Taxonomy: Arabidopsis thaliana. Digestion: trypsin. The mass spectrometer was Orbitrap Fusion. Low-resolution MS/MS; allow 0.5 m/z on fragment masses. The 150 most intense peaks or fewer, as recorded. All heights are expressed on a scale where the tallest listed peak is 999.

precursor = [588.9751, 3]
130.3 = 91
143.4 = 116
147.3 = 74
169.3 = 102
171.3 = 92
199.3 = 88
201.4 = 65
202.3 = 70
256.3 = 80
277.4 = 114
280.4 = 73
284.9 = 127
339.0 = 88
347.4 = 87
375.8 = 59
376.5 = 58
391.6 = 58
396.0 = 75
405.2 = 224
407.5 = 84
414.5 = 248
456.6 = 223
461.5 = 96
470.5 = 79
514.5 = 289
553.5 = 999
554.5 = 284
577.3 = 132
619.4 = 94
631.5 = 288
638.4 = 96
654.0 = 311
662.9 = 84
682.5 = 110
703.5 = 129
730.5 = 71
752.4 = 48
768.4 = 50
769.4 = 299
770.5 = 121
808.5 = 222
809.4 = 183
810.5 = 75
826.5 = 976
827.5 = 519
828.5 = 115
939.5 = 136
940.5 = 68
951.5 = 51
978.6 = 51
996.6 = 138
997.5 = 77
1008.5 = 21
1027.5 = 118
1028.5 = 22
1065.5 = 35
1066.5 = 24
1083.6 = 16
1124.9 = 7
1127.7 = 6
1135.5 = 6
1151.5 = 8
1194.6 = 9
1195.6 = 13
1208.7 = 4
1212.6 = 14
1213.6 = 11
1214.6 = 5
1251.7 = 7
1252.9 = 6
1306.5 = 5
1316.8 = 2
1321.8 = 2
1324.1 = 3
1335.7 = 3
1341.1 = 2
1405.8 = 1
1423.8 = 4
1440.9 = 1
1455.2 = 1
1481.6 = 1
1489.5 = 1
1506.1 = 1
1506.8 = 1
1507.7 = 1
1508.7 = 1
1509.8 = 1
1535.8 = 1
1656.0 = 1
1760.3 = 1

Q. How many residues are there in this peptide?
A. Residue count: 16.

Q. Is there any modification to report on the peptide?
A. Modifications to report: none.

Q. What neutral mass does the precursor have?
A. M = (m/z − 1.00728) × 3 = 1763.903 Da.

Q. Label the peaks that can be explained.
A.
  147.3 y1 +K
  456.6 y4 +PVI
  553.5 y5 +P
  277.4 y5²⁺
  682.5 y6 +E
  638.4 b5
  1083.6 b10
  1212.6 b11 +E
  1065.5 b10-H2O
  461.5 b8-H2O²⁺ or y9-H2O²⁺
  769.4 y7 or b6
  808.5 b7-H2O or y8-H2O
  826.5 y8 or b7
  939.5 b8 or y9
  996.6 b9 or y10
  554.5 y5+i
  1213.6 b11+i

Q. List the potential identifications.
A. QVHSWMGLGSEPPVIK (confidence 0.99)

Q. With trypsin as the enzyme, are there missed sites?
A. No missed sites.

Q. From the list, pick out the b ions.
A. b5, b10 and b11.

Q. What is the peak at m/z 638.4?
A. For m/z 638.4, the assignment is b5: the first 5 residues (QVHSW), charge 1+.

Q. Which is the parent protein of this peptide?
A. Transducin/WD40 repeat-like superfamily protein (C24_LOCUS26782, A0A5S9YHG6), residues 347 to 362 (shared; other genes: 6).